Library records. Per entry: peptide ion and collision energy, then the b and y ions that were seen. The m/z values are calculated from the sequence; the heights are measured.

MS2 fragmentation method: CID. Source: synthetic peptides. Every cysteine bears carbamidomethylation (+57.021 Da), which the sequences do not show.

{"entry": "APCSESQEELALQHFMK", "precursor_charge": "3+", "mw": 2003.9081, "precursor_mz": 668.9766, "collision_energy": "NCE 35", "mz": [213.114, 278.153, 281.644, 329.128, 345.673, 402.215, 416.160, 425.222, 437.734, 494.276, 545.202, 558.797, 562.281, 632.234, 687.348, 690.339, 730.864, 760.293, 790.854, 795.385, 803.423, 838.901, 864.388, 874.460, 889.336, 918.916, 929.909, 967.443, 987.544, 1018.378, 1116.587, 1131.462, 1202.499, 1245.630, 1315.583, 1373.688, 1443.642, 1580.701], "intensity": [1, 3, 1, 6, 2, 4, 5, 10, 4, 8, 7, 2, 15, 2, 3, 12, 21, 5, 13, 17, 19, 66, 21, 24, 6, 100, 8, 7, 7, 16, 4, 5, 6, 1, 1, 1, 1, 1], "annotation": ["y3^2", "y2", "y4^2", "b3", "y5^2", "y6^2", "b4", "y3", "y7^2", "y8^2", "b5", "y9^2", "y4", "b6", "y11^2", "y5", "y12^2", "b7", "b14^2", "y13^2", "y6", "y14^2", "b15^2", "y7", "b8", "y15^2", "b16^2", "y16^2", "y8", "b9", "y9", "b10", "b11", "y10", "b12", "y11", "b13", "b14"]}

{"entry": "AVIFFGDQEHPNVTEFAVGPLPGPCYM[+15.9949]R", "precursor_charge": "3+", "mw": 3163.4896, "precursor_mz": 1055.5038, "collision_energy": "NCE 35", "mz": [322.154, 431.265, 448.691, 485.218, 505.233, 553.760, 572.775, 578.334, 582.270, 631.805, 635.355, 645.248, 667.323, 678.323, 727.857, 740.857, 742.301, 750.382, 799.323, 805.379, 842.902, 878.441, 896.375, 962.458, 1009.459, 1010.985, 1030.000, 1106.512, 1144.035, 1144.542, 1163.534, 1183.594, 1208.065, 1212.105, 1241.595, 1260.632, 1262.602, 1265.578, 1294.089, 1333.639, 1340.647, 1422.178, 1441.157, 1454.706, 1480.708, 1495.696, 1497.699, 1547.234, 1555.754, 1609.750, 1684.797, 1710.798, 1831.865, 1902.902], "intensity": [1, 1, 15, 1, 1, 15, 1, 1, 21, 9, 1, 1, 3, 4, 1, 3, 8, 1, 5, 3, 2, 3, 100, 2, 6, 4, 69, 52, 2, 3, 59, 1, 1, 3, 1, 1, 11, 3, 4, 2, 2, 1, 1, 4, 2, 2, 3, 1, 2, 1, 2, 1, 2, 4], "annotation": ["y2", "b4", "y7^2", "y3", "y8^2", "y9^2", "b10^2", "b5", "y10^2", "y11^2", "b6", "y4", "y12^2", "b12^2", "b13^2", "y13^2", "y5", "b7", "y6", "y14^2", "b15^2", "b8", "y7", "y17^2", "y8", "y18^2", "b19^2", "y9", "y20^2", "b10", "y10", "b22^2", "y21^2", "b23^2", "b11", "b24^2", "y11", "y22^2", "y23^2", "y12", "b25^2", "b26^2", "y25^2", "b13", "y13", "b27^2", "y26^2", "y27^2", "b14", "y14", "b15", "y15", "b16", "b17"]}

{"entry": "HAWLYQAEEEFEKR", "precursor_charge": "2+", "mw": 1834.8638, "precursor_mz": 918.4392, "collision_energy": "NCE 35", "mz": [303.214, 395.183, 432.257, 435.716, 508.267, 519.249, 564.759, 579.325, 583.278, 629.280, 664.810, 671.330, 708.367, 721.352, 767.336, 799.389, 814.391, 831.383, 837.410, 849.910, 870.426, 966.453, 999.468, 1037.490, 1128.511, 1165.548, 1257.553, 1328.612, 1404.622, 1441.696, 1533.664, 1627.775, 1661.759, 1698.812], "intensity": [18, 20, 9, 1, 26, 2, 2, 21, 3, 5, 9, 35, 21, 7, 11, 32, 100, 2, 45, 40, 24, 29, 13, 50, 16, 46, 18, 76, 6, 57, 17, 56, 11, 5], "annotation": ["y2", "b3", "y3", "b7^2", "b4", "y8^2", "b9^2", "y4", "y9^2", "b10^2", "y10^2", "b5", "y5", "y11^2", "b12^2", "b6", "y12^2", "b13^2", "y6", "y13^2", "b7", "y7", "b8", "y8", "b9", "y9", "b10", "y10", "b11", "y11", "b12", "y12", "b13", "y13"]}